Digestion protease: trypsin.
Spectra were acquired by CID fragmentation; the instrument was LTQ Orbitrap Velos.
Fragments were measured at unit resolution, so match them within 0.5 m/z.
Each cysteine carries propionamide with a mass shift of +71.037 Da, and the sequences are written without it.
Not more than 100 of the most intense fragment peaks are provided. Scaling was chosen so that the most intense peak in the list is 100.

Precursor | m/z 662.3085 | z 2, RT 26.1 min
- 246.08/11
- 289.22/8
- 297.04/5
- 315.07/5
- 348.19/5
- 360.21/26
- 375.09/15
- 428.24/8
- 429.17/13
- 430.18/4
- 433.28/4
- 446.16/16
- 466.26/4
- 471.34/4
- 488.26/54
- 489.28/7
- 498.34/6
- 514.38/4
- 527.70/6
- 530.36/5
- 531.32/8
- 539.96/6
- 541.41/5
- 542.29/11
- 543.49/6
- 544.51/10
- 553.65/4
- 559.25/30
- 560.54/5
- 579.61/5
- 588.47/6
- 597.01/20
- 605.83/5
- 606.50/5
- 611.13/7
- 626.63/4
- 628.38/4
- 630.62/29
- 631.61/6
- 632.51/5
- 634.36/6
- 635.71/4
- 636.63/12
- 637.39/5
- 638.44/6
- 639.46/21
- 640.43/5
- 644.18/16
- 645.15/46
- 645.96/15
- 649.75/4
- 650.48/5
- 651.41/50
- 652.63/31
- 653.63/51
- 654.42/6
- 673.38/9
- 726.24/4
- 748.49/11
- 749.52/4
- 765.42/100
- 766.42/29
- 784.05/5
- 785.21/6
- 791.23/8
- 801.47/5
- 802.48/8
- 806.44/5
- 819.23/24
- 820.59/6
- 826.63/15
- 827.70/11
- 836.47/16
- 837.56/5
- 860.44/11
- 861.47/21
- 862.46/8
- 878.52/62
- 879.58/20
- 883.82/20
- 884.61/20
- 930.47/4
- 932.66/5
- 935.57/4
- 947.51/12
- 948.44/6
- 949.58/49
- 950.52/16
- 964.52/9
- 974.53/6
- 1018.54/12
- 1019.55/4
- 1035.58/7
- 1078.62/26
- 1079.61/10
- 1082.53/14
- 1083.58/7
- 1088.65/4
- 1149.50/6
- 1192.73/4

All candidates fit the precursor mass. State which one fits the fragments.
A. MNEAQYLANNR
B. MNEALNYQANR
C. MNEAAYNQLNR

MNEALNYQANR, labeled B.

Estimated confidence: 0.99
Identified fragments: 289.22 y2 +NR | 360.21 y3 +A | 488.26 y4 +Q | 651.41 y5 +Y | 765.42 y6 +N | 878.52 y7 +L | 949.58 y8 +A | 1078.62 y9 +E | 597.01 y10²⁺ +N | 246.08 b2 +MN | 375.09 b3 +E | 446.16 b4 +A | 559.25 b5 +L | 673.38 b6 +N | 836.47 b7 +Y | 964.52 b8 +Q | 1035.58 b9 +A | 1149.50 b10 +N | 471.34 y4-NH3 | 634.36 y5-NH3 | 860.44 y7-H2O | 861.47 y7-NH3 | 428.24 b4-H2O | 429.17 b4-NH3 | 542.29 b5-NH3 | 947.51 b8-NH3 | 1018.54 b9-NH3 | 653.63 parent-H2O²⁺ | 430.18 b4-NH3 13C | 489.28 y4 13C | 766.42 y6 13C | 837.56 b7 13C | 862.46 y7-NH3 13C | 879.58 y7 13C | 948.44 b8-NH3 13C | 950.52 y8 13C | 1019.55 b9-NH3 13C | 1079.61 y9 13C